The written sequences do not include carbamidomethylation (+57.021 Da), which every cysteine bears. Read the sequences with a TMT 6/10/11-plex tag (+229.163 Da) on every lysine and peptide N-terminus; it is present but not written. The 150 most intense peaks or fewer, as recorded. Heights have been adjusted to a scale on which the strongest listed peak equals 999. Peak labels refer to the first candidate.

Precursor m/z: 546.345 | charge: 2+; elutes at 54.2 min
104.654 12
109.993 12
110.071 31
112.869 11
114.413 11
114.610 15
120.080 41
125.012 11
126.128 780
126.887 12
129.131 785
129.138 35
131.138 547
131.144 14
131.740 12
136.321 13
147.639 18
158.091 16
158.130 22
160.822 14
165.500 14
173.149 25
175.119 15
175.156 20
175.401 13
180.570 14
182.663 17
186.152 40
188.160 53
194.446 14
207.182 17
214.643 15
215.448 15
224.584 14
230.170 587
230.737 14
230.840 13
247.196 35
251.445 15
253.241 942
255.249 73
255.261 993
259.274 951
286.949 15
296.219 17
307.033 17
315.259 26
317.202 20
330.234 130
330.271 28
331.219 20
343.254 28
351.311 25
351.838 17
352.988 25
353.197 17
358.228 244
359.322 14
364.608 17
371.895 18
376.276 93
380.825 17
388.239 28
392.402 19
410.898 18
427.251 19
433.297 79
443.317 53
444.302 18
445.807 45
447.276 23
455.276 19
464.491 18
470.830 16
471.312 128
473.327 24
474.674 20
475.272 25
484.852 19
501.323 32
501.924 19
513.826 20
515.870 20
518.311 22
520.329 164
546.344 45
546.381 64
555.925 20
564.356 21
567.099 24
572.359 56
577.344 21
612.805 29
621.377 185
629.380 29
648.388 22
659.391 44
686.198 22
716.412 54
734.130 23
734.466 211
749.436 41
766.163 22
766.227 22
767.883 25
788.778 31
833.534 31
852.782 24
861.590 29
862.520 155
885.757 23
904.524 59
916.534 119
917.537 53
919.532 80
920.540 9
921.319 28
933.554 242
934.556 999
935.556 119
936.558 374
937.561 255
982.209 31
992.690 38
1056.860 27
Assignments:
ion	m/z
y1 +K	376.276
y2 +G	433.297
y3 +S	520.329
y5 +AG	648.388
y6 +T	749.436
b1 +L	343.254
b2 +T	444.302
b4 +AG	572.359
b5 +S	659.391
b6 +G	716.412
a1	315.259
parent++	546.344
intact tag	230.170
reporter	126.128
reporter	129.131
reporter	129.138
reporter	131.138
reporter	131.144
ID: LTAGSGK
P(correct): 90%
Other candidates: n/a
Modifications: only the fixed ones | Monoisotopic mass: 1090.6752 Da | Matched intensity: 29% | Backbone bonds with an ion: 5 of 6 | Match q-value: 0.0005 | Organism: Mytilus galloprovincialis | Observed mass: 1090.675 Da | Order not shown by the fragments: A3-G4

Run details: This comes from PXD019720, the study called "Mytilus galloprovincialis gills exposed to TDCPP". Material from Mytilus galloprovincialis was analysed. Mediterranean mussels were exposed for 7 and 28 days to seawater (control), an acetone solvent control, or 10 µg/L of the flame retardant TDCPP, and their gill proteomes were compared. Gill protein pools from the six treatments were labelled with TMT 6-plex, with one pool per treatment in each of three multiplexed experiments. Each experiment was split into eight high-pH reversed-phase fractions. Recorded for this sample: run type: fraction series; material: gills; mixed conditions: control, solvent control (acetone) and TDCPP 10 µg/L at 7 and 28 days; extract: high pH reversed-phase peptide fraction; fraction: fraction 6. The peptides result from digestion with trypsin. The mass spectrometer was LTQ Orbitrap Elite.